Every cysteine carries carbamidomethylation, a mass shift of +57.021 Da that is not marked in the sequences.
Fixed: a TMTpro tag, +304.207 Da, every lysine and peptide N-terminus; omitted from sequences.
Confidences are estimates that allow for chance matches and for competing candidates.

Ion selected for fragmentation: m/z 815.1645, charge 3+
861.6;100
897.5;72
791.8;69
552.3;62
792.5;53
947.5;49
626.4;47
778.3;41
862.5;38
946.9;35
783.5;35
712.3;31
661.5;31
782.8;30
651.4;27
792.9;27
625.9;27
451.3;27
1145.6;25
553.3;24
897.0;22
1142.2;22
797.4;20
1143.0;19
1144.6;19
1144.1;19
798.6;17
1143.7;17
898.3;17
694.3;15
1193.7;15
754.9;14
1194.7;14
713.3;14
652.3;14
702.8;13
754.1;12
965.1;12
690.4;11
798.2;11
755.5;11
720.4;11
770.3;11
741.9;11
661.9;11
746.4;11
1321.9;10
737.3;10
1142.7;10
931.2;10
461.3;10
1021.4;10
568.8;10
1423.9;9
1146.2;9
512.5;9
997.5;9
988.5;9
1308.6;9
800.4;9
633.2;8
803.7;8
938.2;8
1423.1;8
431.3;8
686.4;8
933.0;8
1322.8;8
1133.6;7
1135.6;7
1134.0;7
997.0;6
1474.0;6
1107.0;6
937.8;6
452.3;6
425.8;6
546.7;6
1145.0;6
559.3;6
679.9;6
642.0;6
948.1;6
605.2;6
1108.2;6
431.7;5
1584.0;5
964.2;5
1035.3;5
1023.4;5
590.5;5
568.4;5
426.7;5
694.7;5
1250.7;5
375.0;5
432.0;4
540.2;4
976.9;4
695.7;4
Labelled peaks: 451.3 [y1 +K], 552.3 [y2 +T], 651.4 [y3 +V], 861.6 [y5 +PL], 431.3 [y5^2], 1021.4 [y6 +C], 1193.7 [y8 +AT], 1308.6 [y9 +D], 797.4 [y12^2 +ATI], 737.3 [b1 +K], 425.8 [b2^2 +L], 461.3 [b3^2 +A], 1135.6 [b5 +TI], 568.4 [b5^2], 1250.7 [b6 +D], 626.4 [b6^2], 1321.9 [b7 +A], 661.5 [b7^2], 712.3 [b8^2 +T], 791.8 [b9^2 +C], 897.5 [b11^2 +PL], 946.9 [b12^2 +V], 997.5 [b13^2 +T], 452.3 [y1+i], 553.3 [y2+i], 652.3 [y3+i], 862.5 [y5+i], 1322.8 [b7+i]
Peptide: KLATIDATCPLVTK [99%]
Mods: only the fixed ones
Formula: C91[13C]21H194N20[15N]6O30S
Backbone bonds with an ion: 11 of 13
From protein: 4-hydroxy-3-methylbut-2-enyl diphosphate reductase (ispH, A0A291QFA2)
Protein's organism: Streptomyces formicae

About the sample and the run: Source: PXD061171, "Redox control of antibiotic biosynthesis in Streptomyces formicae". The biological material was derived from Streptomyces formicae. The digest was prepared with trypsin. How were the spectra acquired? On Orbitrap Eclipse, using CID. Expect fragment mass errors of up to 0.5 m/z.